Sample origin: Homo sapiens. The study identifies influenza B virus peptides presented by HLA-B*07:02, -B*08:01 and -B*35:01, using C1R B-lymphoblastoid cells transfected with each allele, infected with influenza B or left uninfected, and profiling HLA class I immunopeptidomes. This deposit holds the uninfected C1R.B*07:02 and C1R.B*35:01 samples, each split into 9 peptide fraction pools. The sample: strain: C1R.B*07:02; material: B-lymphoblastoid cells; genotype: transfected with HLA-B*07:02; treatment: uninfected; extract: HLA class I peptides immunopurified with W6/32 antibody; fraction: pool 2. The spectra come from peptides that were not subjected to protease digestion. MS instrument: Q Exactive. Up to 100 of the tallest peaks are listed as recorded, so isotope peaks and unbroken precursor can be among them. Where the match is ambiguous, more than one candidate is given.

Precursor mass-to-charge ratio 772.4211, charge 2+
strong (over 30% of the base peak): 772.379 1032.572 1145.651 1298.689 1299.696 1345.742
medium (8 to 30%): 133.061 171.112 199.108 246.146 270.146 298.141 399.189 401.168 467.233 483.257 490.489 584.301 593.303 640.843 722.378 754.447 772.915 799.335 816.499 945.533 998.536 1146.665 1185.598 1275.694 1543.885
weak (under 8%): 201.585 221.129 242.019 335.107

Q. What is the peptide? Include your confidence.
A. TPAELSELRSTIIN, 0.99

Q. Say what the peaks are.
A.
133.061: y1
246.146: y2
816.499: y7
945.533: y8
1032.572: y9
1145.651: y10
1345.742: y12
199.108: b2
270.146: b3
399.189: b4
1185.598: b11
593.303: b11++
1298.689: b12
584.301: b11-H2O++
640.843: b12-H2O++
171.112: a2
298.141: int PAE
1299.696: b12 13C

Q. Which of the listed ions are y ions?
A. y1, y2, y7, y8, y9, y10 and y12.

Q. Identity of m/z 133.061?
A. Assignment for m/z 133.061: y1, i.e. the last residue (N), charge 1+.

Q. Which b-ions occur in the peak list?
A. b2, b3, b4, b11 and b12.